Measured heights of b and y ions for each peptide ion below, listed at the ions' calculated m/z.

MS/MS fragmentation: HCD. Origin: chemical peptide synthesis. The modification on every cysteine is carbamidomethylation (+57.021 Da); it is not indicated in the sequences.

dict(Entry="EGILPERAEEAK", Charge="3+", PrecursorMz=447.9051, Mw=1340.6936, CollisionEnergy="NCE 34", ms2=[(147.1128,0.71,"y1"),(187.0713,0.05,"b2"),(218.1499,0.81,"y2"),(347.1925,0.07,"y3"),(352.1903,0.04,"y6^2"),(465.2380,0.98,"y8^2"),(476.2351,0.03,"y4"),(521.7800,0.54,"y9^2"),(547.2722,0.05,"y5"),(578.3220,0.08,"y10^2"),(606.8328,1.00,"y11^2"),(703.3734,0.06,"y6"),(832.4159,0.05,"y7"),(866.4730,0.12,"b8"),(929.4687,0.99,"y8"),(995.5156,0.29,"b9"),(1042.5527,0.16,"y9")])

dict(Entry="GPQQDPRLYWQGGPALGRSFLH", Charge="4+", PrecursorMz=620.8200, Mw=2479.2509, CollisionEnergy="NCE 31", ms2=[(155.0815,0.13,"b2"),(156.0768,0.43,"y1"),(269.1608,0.04,"y2"),(283.1401,0.07,"b3"),(358.6956,0.01,"y6^2"),(411.1987,0.04,"b4"),(499.2825,0.10,"y9^2"),(526.2256,0.16,"b5"),(527.7933,0.06,"y10^2"),(556.3040,0.13,"y11^2"),(620.3333,0.06,"y12^2"),(652.3515,1.00,"y17^3"),(685.3360,0.01,"b11^2"),(690.6938,0.03,"y18^3"),(713.3729,0.03,"y13^2"),(716.3839,0.10,"y6"),(733.3800,0.12,"y19^3"),(776.0662,0.07,"y20^3"),(829.4679,0.04,"y7"),(892.4636,0.01,"b8"),(900.5050,0.17,"y8"),(978.0236,0.03,"y17^2"),(997.5578,0.03,"y9"),(1054.5792,0.01,"y10"),(1055.5269,0.02,"b9"),(1111.6007,0.04,"y11")])

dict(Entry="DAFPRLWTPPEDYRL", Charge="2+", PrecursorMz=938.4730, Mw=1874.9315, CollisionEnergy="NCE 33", ms2=[(187.0713,0.02,"b2"),(288.2030,0.02,"y2"),(334.1397,0.01,"b3"),(451.2664,1.00,"y3"),(566.2933,0.05,"y4"),(587.2936,0.04,"b5"),(700.3777,0.01,"b6"),(771.9068,0.05,"y12^2"),(792.3887,0.02,"y6"),(845.4410,0.02,"y13^2"),(872.9257,0.06,"b14^2"),(880.9596,0.44,"y14^2"),(886.4570,0.03,"b7"),(889.4414,0.15,"y7"),(987.5047,0.08,"b8"),(990.4891,0.04,"y8"),(1176.5684,0.04,"y9"),(1289.6525,0.02,"y10"),(1310.6528,0.07,"b11"),(1425.6797,0.15,"b12")])

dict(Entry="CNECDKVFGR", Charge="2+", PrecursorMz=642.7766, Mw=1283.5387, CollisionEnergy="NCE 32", ms2=[(175.1190,0.31,"y1"),(232.1404,0.41,"y2"),(275.0808,0.63,"b2"),(379.2088,1.00,"y3"),(404.1234,0.39,"b3"),(441.2185,0.15,"y7^2"),(478.2773,0.66,"y4"),(505.7398,0.21,"y8^2"),(562.7613,0.33,"y9^2"),(606.3722,0.48,"y5"),(679.1810,0.09,"b5"),(721.3992,0.44,"y6"),(881.4298,0.79,"y7"),(906.3444,0.16,"b7"),(1010.4724,0.81,"y8")])

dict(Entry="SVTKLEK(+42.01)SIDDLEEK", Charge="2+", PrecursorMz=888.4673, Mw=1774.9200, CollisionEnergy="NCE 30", ms2=[(147.1128,0.31,"y1"),(187.1077,0.25,"b2"),(276.1554,0.44,"y2"),(288.1554,0.17,"b3"),(405.1980,0.23,"y3"),(416.2504,0.15,"b4"),(518.2820,0.40,"y4"),(529.3344,0.45,"b5"),(572.3164,0.05,"b10^2"),(633.3090,0.39,"y5"),(658.3770,0.32,"b6"),(744.8932,0.56,"y12^2"),(748.3359,0.37,"y6"),(795.4171,1.00,"y13^2"),(815.4146,0.05,"b14^2"),(828.4825,0.30,"b7"),(861.4200,0.28,"y7"),(915.5146,0.15,"b8"),(948.4520,0.86,"y8"),(1028.5986,0.05,"b9"),(1118.5576,0.63,"y9"),(1143.6256,0.14,"b10"),(1247.6001,0.92,"y10"),(1258.6525,0.29,"b11"),(1360.6842,0.82,"y11"),(1371.7366,0.05,"b12"),(1488.7792,0.14,"y12"),(1500.7792,0.25,"b13"),(1589.8269,0.07,"y13")])

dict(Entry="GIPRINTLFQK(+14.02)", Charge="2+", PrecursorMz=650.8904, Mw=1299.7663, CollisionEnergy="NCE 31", ms2=[(161.1284,0.06,"y1"),(289.1870,0.04,"y2"),(424.2667,0.01,"b4"),(436.2554,0.04,"y3"),(565.8376,0.08,"y9^2"),(651.3937,1.00,"b6"),(752.4413,0.02,"b7"),(764.4301,0.01,"y6"),(865.5254,0.06,"b8"),(877.5142,0.01,"y7"),(1012.5938,0.07,"b9"),(1130.6681,0.02,"y9"),(1140.6523,0.06,"b10")])

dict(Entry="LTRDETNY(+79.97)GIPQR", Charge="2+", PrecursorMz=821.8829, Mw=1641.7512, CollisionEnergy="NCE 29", ms2=[(175.1190,0.12,"y1"),(303.1775,0.01,"y2"),(371.2401,0.07,"b3"),(400.2303,0.55,"y3"),(486.2671,0.13,"b4"),(513.3143,0.02,"y4"),(570.3358,0.05,"y5"),(615.3097,0.09,"b5"),(714.8170,0.07,"y11^2"),(716.3574,0.03,"b6"),(765.3408,0.05,"y12^2"),(813.3655,1.00,"y6"),(830.4003,0.03,"b7"),(927.4084,0.04,"y7"),(1028.4561,0.09,"y8"),(1073.4299,0.02,"b8"),(1130.4514,0.03,"b9"),(1157.4987,0.05,"y9"),(1243.5354,0.28,"b10"),(1272.5256,0.06,"y10"),(1468.6469,0.04,"b12")])